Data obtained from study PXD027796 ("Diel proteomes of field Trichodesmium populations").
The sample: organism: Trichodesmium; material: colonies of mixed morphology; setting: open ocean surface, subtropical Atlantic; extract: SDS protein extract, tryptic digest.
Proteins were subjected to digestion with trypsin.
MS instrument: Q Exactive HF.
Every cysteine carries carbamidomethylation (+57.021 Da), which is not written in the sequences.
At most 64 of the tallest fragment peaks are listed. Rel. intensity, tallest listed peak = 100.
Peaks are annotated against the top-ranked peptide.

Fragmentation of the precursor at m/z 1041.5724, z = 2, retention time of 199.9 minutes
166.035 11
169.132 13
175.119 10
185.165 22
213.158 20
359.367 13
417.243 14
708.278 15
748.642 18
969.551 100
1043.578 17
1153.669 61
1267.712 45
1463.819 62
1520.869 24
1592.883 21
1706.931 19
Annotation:
  175.119 y1
  417.243 y3
  969.551 y8
  1153.669 y10
  1267.712 y11
  1463.819 y13
  1520.869 y14
  1706.931 y16
  213.158 b2
  185.165 a2
Sequence: VLYDAGPVNLAGPVWLLER [99%]
Molecular formula: C98H152N24O26; Mass error: -0.3 ppm; Intensity explained: 78%; Backbone bonds with an ion: 9 of 18; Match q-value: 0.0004; Precursor neutral mass: 2081.130 Da